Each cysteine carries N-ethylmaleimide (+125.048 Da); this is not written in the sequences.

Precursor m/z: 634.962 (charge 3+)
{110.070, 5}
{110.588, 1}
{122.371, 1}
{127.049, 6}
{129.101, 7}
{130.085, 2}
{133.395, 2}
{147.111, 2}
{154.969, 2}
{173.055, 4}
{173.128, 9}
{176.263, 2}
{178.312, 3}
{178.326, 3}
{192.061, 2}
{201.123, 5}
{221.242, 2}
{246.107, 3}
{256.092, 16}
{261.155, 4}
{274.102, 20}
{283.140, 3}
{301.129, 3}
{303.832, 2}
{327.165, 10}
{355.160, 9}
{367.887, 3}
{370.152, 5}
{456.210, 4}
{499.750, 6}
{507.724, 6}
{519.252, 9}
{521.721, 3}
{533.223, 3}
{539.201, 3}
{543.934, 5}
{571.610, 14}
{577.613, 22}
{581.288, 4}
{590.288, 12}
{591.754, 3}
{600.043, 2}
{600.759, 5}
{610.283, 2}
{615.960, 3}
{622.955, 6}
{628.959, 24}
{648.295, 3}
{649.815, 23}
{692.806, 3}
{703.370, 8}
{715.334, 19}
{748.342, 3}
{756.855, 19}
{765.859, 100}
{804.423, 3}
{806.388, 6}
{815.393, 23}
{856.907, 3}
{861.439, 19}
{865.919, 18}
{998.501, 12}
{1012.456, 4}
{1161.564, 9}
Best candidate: GDTVTMHYHGTLASNGNK (confident)
PTMs: none; Formula: C79H123N25O28S; Explained intensity: 85%; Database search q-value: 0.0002; Observed mass: 1901.864 Da; Order taken from the database: S14-G16
Fragment ions: 110.070 = imm H; 129.101 = y1-H2O; 130.085 = y1-NH3; 147.111 = y1; 173.055 = b2; 173.128 = int TV-CO; 201.123 = int TV; 246.107 = a3; 256.092 = b3-H2O; 261.155 = y2; 274.102 = b3; 301.129 = int HY; 355.160 = b4-H2O; 370.152 = int TMH; 456.210 = b5-H2O; 499.750 = y10 2+; 519.252 = y5; 521.721 = b9 2+; 543.934 = y15 3+; 577.613 = y16 3+; 581.288 = y11 2+; 590.288 = y6; 591.754 = b11-H2O 2+; 600.759 = b11 2+; 615.960 = y17 3+; 628.959 = p-H2O 3+; 648.295 = b12-H2O 2+; 649.815 = y12 2+; 692.806 = b13 2+; 703.370 = y7; 715.334 = y13 2+; 756.855 = y14-H2O 2+; 765.859 = y14 2+; 804.423 = y8; 806.388 = y15-H2O 2+; 815.393 = y15 2+; 856.907 = y16-H2O 2+; 861.439 = y9; 865.919 = y16 2+; 998.501 = y10; 1161.564 = y11

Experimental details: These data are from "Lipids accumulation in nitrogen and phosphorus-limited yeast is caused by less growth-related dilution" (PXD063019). Organisms in this study: Yarrowia lipolytica and Rhodotorula toruloides. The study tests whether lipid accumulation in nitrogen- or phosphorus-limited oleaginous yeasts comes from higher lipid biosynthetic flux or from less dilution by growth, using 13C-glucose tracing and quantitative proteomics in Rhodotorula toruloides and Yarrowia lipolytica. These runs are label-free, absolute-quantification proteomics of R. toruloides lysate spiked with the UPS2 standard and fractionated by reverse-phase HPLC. Recorded for this sample: strain: IFO0880; material: cells; method: label-free data-dependent acquisition, Orbitrap Fusion Lumos. Digestion protease: trypsin. How were the ions fragmented? By HCD.